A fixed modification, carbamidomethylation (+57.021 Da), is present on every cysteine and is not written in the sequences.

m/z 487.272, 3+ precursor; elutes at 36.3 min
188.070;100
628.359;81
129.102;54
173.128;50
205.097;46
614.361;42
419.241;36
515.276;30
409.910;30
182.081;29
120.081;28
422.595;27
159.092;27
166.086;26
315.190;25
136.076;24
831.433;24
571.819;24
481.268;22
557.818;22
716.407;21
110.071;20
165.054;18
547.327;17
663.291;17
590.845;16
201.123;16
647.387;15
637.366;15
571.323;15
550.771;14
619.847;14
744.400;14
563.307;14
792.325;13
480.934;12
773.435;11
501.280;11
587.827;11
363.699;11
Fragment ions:
205.10,y1
716.41,y5
831.43,y6
501.28,b4
315.19,b5++
744.40,b6
515.28,b8++
571.82,b9++
628.36,b10++
363.70,b6-H2O++
563.31,b9-NH3++
619.85,b10-NH3++
481.27,precursor-H2O+++
159.09,W immonium
Best candidate: SRKEKDERILW
Posterior probability: 0.99
Competing matches: none found
PTMs: none; Molecular formula: C64H106N20O19; Theoretical neutral mass: 1458.7943 Da; Bonds covered: 6 of 10; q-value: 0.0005; From protein: Translocon-associated protein subunit gamma (SSR3, Q9UNL2); Position in protein: 113-123; Organism: Homo sapiens; Order not shown by the fragments: S1-E4, E7-R8

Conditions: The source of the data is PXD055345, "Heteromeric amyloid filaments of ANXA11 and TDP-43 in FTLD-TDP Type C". Organism(s): Homo sapiens. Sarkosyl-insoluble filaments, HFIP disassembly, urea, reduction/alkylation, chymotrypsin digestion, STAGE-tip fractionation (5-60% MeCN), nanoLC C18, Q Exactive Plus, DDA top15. Digest: chymotrypsin. How were the spectra acquired? On Q Exactive Plus, using HCD.